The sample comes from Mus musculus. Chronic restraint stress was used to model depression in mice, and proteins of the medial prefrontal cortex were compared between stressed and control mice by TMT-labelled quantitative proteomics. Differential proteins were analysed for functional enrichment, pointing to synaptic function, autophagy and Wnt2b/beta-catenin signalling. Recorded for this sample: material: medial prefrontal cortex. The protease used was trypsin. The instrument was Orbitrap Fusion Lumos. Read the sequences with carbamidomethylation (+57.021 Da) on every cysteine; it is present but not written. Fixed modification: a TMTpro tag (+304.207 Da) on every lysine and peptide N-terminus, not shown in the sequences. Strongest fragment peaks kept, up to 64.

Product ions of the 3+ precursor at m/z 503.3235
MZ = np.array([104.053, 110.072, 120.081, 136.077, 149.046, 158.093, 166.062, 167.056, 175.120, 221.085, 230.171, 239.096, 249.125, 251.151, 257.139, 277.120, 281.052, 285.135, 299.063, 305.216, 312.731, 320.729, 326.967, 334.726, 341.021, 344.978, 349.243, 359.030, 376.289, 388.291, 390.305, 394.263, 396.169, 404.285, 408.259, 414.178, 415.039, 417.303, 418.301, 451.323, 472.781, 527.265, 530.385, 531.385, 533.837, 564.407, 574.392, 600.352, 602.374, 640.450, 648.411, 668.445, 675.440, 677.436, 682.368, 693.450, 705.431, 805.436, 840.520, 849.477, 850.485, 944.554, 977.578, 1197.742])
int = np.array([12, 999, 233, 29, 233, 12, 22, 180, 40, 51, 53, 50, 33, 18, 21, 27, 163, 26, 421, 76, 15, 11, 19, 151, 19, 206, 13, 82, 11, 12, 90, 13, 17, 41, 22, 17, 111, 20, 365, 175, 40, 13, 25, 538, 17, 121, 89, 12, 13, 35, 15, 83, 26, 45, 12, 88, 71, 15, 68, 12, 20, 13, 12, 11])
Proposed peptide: IIHFEIK
Estimated confidence: almost certain
Mods: only the fixed ones
Molecular formula: C60[13C]14H120N12[15N]4O16
Calculated mass: 1506.9419 Da
Precursor mass error: +4.5 ppm
Explained intensity: 60%
Backbone bonds with an ion: 6 of 6
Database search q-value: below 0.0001
Organism: Mus musculus
Measured neutral mass: 1506.949 Da
Fragment matches:
m/z 110.072: imm(H)
m/z 120.081: imm(F)
m/z 249.125: internal-FE-CO
m/z 251.151: internal-IH
m/z 257.139: internal-HF-CO
m/z 277.120: internal-FE
m/z 285.135: internal-HF
m/z 305.216: intact tag
m/z 334.726: b3(2+)
m/z 390.305: a1
m/z 396.169: internal-HFE-H2O
m/z 408.259: b4(2+)
m/z 414.178: internal-HFE
m/z 418.301: b1
m/z 451.323: y1
m/z 472.781: b5(2+)
m/z 527.265: internal-IHFE
m/z 531.385: b2
m/z 564.407: y2
m/z 640.450: a3
m/z 668.445: b3
m/z 675.440: y3-H2O
m/z 693.450: y3
m/z 840.520: y4
m/z 944.554: b5
m/z 977.578: y5